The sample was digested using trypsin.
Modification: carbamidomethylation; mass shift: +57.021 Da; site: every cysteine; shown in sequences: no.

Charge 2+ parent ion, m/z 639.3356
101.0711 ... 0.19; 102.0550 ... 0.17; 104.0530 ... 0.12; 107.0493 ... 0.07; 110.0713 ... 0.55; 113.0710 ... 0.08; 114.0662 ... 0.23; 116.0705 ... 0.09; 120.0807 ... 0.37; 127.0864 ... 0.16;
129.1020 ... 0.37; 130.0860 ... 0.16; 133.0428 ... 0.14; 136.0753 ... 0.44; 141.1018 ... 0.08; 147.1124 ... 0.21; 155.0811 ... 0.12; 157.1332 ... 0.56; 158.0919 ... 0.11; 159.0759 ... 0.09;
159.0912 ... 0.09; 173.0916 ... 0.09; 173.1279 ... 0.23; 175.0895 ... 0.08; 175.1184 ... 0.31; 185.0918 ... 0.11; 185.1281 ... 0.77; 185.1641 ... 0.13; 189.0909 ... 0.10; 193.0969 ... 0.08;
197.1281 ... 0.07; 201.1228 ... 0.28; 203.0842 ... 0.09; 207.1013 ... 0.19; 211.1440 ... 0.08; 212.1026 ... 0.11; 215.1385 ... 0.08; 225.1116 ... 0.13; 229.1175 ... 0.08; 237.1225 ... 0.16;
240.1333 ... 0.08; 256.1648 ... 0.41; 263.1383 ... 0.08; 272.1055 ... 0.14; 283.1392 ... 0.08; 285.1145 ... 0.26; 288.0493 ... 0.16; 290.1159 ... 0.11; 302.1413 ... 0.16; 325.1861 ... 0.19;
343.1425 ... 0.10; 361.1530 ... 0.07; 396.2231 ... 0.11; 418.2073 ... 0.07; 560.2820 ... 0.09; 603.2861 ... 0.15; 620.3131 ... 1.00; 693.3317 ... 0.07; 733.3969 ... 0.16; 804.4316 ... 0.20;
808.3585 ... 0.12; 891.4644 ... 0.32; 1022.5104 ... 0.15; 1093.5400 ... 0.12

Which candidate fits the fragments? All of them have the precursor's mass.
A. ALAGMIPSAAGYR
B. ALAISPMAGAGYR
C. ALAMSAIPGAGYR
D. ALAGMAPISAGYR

C = ALAMSAIPGAGYR. Compare the matched b and y ions: 5 for A, 5 for B, 9 for C and 5 for D.

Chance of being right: 0.99
Ions assigned: 104.0530 -> Imm-M, 127.0864 -> internal-PG-CO, 136.0753 -> Imm-Y, 155.0811 -> internal-PG, 157.1332 -> a2, 158.0919 -> y1-NH3, 159.0759 -> internal-SA, 175.0895 -> internal-AM-CO, 175.1184 -> y1, 185.1281 -> b2, 203.0842 -> internal-AM, 211.1440 -> internal-IP, 256.1648 -> b3, 272.1055 -> internal-AMS-H2O, 283.1392 -> internal-PGAG, 290.1159 -> internal-AMS, 361.1530 -> internal-AMSA, 603.2861 -> y6-NH3, 620.3131 -> y6, 733.3969 -> y7, 804.4316 -> y8, 891.4644 -> y9, 1022.5104 -> y10, 1093.5400 -> y11